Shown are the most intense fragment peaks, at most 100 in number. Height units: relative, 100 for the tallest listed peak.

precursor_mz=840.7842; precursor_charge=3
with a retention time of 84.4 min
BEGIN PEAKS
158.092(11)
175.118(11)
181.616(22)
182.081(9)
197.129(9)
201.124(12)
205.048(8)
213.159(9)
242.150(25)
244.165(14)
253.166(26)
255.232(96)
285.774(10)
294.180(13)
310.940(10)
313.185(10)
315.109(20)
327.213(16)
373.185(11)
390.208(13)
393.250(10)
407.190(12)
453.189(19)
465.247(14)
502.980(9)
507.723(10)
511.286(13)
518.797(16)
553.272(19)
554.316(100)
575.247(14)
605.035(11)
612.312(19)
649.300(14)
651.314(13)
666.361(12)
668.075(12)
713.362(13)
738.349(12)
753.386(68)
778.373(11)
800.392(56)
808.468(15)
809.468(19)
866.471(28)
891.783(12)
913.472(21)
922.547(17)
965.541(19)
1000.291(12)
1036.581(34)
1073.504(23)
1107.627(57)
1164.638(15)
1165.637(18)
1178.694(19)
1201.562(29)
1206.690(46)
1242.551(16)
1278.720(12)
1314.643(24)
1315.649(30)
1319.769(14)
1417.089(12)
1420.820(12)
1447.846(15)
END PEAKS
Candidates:
  [Carbamidomethyl]-LRPNLGTLNAVLQC[Carbamidomethyl]ISTFGNFK - 45%
Observed mass: 2519.331 Da
Annotated peaks:
- 294.180: y2
- 465.247: y4
- 612.312: y5
- 713.362: y6
- 800.392: y7
- 913.472: y8
- 1073.504: y9
- 1201.562: y10
- 1314.643: y11
- 327.213: b2
- 809.468: b7
- 922.547: b8
- 1036.581: b9
- 518.797: b9^2
- 1107.627: b10
- 554.316: b10^2
- 1206.690: b11
- 1319.769: b12
- 1447.846: b13
- 1178.694: a11
- 201.124: internal-IS
- 213.159: internal-VL
- 242.150: internal-LQ
- 1315.649: y11 13C

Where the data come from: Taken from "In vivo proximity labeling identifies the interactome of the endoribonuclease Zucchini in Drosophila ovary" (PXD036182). Source organism: Drosophila melanogaster. Sample details: material: ovary; extract: streptavidin-enriched biotinylated peptides. Enzyme: trypsin. Spectra were acquired by HCD fragmentation; the instrument was Orbitrap Eclipse.